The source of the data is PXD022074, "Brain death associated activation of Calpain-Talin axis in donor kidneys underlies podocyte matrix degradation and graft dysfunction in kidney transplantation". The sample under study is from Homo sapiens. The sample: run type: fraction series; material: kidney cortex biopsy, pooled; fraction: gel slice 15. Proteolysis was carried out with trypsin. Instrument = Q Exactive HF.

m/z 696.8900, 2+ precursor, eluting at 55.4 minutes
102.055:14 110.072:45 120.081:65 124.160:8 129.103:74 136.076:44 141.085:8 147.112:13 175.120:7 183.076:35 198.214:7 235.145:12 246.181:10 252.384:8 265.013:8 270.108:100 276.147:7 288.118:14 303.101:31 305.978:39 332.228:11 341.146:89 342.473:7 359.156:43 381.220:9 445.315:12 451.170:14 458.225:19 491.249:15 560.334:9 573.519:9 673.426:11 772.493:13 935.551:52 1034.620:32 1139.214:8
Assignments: 102.055 [a1], 129.103 [y1-H2O], 136.076 [immonium Y], 147.112 [y1], 183.076 [b2-H2O], 270.108 [b3-H2O], 288.118 [b3], 332.228 [y3], 341.146 [b4-H2O], 359.156 [b4], 445.315 [y4], 458.225 [b5], 491.249 [YVLD internal], 560.334 [y5], 673.426 [y6], 772.493 [y7], 935.551 [y8], 1034.620 [y9]
Candidate: (ac)-SASAVYVLDLKGK
Reliability: confident
Chemical formula: C63H105N15O20 | Precursor error: -0.4 ppm | Matched intensity: 66% | Backbone bonds with an ion: 9 of 12